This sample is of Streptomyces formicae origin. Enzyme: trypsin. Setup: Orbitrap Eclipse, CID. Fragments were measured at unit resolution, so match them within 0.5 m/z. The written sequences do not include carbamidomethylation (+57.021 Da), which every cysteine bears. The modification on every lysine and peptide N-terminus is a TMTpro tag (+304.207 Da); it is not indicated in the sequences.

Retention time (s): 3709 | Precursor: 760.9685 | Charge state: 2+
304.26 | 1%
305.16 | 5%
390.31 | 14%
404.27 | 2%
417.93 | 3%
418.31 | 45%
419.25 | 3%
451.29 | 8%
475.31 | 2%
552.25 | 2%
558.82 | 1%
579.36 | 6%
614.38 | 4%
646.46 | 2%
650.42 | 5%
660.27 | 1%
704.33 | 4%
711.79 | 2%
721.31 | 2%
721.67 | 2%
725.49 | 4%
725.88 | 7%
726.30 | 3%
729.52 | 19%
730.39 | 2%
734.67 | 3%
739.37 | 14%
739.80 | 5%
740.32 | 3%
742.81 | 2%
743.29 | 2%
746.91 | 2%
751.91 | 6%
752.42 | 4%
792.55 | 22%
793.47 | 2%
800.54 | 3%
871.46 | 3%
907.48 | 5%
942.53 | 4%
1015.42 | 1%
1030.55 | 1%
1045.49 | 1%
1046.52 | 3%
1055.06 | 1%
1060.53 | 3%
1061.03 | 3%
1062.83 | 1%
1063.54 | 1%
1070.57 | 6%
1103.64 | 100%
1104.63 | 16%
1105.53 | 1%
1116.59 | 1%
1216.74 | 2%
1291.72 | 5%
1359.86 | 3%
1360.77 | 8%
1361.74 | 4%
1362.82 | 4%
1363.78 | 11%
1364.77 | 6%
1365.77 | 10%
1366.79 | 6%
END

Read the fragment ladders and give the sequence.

Precursor (2+) at m/z 760.9685: neutral mass 1519.922 Da.

y ladder, read from the C-terminal end, beginning with water plus a proton (19.018):
y1 451.29: +432.27 = K(+304.21)
y2 579.36: +128.07 = Q
y3 650.42: +71.06 = A
y5 792.55: +142.13 = a gap consistent with A + A
y6 907.48: +114.93 = D
y8 1103.64: +196.16 = perhaps P + V (order unknown)
How far from the last y ion to MH+? 417.29 = L/I with the terminal +304.21

In the b series, reading runs from the N-terminus and begins at a proton (1.007):
b1 418.31: +417.30 = L/I with the terminal +304.21
b3 614.38: +196.07 = perhaps P + V (order unknown)
b4 729.52: +115.14 = D
b5 800.54: +71.02 = A
b6 871.46: +70.92 = A
b7 942.53: +71.07 = A
b8 1070.57: +128.04 = Q
Mass difference, last b ion to MH+ minus H2O: 432.35 = K(+304.21)

That gives L{196.07}DAAAQK; these steps do not settle the rest. I and L are not distinguished.

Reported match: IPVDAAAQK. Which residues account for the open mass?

PV accounts for the 196.07 gap (calc. 196.121).
Peptide mass: 1519.922 Da (calculated).

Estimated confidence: 0.99
Peak labels:
- y1, 451.29
- y2, 579.36
- y3, 650.42
- y5, 792.55
- y6, 907.48
- y8, 1103.64
- y8²⁺, 552.25
- b1, 418.31
- b3, 614.38
- b4, 729.52
- b5, 800.54
- b6, 871.46
- b7, 942.53
- b8, 1070.57
- y4-NH3, 704.33
- a1, 390.31
- precursor-H2O²⁺, 751.91
- b1 13C, 419.25
- b4 13C, 730.39
- y5 13C, 793.47
- y8 13C, 1104.63